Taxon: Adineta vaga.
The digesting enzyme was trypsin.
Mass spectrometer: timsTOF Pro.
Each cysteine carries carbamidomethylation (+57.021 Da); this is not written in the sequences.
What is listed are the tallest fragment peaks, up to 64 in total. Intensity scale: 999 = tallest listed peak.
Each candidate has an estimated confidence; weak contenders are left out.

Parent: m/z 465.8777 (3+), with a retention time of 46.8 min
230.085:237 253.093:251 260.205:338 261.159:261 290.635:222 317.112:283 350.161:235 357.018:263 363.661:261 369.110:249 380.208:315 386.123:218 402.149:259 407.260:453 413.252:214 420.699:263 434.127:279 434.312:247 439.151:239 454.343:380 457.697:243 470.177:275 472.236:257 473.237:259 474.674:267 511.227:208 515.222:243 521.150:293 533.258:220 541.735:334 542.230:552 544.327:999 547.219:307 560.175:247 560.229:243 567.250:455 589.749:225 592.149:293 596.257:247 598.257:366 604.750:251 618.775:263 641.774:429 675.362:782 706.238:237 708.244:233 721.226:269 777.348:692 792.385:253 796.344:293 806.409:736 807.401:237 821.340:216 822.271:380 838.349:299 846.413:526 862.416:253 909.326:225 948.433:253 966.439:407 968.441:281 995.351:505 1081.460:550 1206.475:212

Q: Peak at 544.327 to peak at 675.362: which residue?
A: gap=131.035; residue=methionine (M); residue mass=131.040

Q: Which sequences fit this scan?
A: LSNDCMMHFLK (99%)

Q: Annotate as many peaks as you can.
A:
317.112,internal SND
407.260,y_3
521.150,internal NDCM
544.327,y_4
547.219,internal MMHF
560.175,internal CMMH
589.749,y_9-NH3(2+)
598.257,y_9(2+)
641.774,y_10(2+)
675.362,y_5
806.409,y_6
966.439,y_7
1081.460,y_8